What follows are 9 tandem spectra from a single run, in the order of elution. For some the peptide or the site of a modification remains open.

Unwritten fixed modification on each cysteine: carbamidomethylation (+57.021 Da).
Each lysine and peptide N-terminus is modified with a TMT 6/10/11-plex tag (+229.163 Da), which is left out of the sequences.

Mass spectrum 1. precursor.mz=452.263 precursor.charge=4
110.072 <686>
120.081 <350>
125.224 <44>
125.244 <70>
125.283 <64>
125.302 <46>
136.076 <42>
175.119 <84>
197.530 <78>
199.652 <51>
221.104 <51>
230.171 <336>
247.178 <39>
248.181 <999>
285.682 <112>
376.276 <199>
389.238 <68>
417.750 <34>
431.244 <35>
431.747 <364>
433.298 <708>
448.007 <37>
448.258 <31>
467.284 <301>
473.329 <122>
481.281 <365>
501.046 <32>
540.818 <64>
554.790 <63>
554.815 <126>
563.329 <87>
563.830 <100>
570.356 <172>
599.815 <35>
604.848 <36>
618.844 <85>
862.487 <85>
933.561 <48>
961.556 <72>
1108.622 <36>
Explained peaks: none made
ID: unknown

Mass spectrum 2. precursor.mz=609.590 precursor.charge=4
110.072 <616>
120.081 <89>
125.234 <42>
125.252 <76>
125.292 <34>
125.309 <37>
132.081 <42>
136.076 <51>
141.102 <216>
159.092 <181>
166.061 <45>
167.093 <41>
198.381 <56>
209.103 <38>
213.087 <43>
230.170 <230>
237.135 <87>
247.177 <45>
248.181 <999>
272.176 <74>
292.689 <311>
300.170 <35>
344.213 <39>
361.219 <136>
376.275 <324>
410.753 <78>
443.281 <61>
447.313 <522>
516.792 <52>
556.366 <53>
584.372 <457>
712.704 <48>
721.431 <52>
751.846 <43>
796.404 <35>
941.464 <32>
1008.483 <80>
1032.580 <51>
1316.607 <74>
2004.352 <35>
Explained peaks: none made
ID: unknown

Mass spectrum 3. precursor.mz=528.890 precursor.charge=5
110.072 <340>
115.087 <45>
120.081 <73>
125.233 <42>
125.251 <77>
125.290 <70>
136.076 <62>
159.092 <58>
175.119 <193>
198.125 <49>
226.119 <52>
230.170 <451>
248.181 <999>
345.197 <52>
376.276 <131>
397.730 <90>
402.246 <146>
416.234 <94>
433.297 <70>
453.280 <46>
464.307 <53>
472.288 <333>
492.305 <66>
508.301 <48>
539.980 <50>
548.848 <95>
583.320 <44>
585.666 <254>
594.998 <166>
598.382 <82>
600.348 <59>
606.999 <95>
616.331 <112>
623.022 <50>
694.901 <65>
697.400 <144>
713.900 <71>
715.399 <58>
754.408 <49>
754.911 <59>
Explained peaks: none made
ID: none found

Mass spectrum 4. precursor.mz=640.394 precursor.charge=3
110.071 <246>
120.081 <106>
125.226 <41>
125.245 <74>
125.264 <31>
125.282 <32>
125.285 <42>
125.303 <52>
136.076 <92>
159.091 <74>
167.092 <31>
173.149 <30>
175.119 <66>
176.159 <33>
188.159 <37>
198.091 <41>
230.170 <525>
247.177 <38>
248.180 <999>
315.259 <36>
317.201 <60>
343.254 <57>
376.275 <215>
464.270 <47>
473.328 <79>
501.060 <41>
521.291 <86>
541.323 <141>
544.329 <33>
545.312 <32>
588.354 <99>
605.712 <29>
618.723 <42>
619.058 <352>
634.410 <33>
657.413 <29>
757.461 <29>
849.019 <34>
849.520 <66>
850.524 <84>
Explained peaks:
- whole tag, 230.170
- a1+, 315.259
- b1+, 343.254
- y1+, 376.275
- b3+, 544.329
- y3+, 588.354
- precursor-CH4SO+++, 619.058
- b4+, 657.413
ID: LSNLAM[+15.9949]VKPDK (confidence 45%)

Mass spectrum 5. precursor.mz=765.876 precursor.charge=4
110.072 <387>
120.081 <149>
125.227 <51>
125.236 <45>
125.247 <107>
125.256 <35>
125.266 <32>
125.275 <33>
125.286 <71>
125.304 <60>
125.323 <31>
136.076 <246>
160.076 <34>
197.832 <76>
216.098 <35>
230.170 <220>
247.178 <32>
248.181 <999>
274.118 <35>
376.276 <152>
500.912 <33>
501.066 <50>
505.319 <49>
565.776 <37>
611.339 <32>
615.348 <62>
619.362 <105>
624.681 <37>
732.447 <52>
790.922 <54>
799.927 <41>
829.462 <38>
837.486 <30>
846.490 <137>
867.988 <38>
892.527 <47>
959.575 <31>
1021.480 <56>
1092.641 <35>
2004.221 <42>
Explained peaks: none made
ID: not identified

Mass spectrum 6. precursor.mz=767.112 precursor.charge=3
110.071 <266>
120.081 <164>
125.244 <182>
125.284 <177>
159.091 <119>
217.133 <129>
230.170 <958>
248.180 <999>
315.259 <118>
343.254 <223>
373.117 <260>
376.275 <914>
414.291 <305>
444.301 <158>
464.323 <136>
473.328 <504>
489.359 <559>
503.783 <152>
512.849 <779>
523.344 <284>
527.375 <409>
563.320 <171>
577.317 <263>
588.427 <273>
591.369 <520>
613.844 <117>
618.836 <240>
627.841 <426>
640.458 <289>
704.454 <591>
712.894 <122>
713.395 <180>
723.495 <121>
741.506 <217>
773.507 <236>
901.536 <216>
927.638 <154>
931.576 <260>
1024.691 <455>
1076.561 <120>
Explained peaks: none made
ID: unassigned

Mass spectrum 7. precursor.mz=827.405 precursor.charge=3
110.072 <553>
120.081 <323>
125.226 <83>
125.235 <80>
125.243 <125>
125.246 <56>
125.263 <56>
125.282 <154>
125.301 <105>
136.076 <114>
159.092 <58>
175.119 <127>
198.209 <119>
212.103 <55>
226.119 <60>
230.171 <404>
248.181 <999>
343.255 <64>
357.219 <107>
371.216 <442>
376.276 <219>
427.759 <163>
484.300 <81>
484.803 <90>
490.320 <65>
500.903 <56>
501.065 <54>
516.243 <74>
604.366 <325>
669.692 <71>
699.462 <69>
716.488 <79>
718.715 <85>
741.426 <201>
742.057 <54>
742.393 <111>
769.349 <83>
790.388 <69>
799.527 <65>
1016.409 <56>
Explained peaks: none made
ID: no peptide assigned

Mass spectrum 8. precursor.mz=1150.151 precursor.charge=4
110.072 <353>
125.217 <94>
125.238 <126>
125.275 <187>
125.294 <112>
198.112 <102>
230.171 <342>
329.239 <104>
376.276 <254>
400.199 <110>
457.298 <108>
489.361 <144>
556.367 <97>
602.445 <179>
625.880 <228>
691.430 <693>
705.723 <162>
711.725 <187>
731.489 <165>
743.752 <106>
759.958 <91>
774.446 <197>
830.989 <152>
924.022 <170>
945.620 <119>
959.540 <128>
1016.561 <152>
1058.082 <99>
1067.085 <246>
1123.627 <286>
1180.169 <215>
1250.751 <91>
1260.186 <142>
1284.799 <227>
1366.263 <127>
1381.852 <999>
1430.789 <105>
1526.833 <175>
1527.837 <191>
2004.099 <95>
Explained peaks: none made
ID: no confident match

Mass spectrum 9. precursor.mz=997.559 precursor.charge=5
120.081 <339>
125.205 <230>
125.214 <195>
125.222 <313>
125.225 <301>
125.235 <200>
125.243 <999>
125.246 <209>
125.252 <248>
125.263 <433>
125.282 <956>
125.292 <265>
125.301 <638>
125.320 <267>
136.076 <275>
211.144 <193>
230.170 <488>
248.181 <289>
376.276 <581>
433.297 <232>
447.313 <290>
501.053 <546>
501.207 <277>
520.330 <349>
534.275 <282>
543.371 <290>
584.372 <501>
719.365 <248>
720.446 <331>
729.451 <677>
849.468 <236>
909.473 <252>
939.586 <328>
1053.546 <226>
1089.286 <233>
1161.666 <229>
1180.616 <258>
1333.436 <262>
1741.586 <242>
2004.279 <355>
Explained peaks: none made
ID: no peptide assigned

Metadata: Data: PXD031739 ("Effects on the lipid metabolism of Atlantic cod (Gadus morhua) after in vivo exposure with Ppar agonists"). The sample is from Gadus morhua. Conditions of this sample: material: liver. The enzyme used for digestion was trypsin. The fragmentation method was HCD, and the measurements were made on Q Exactive.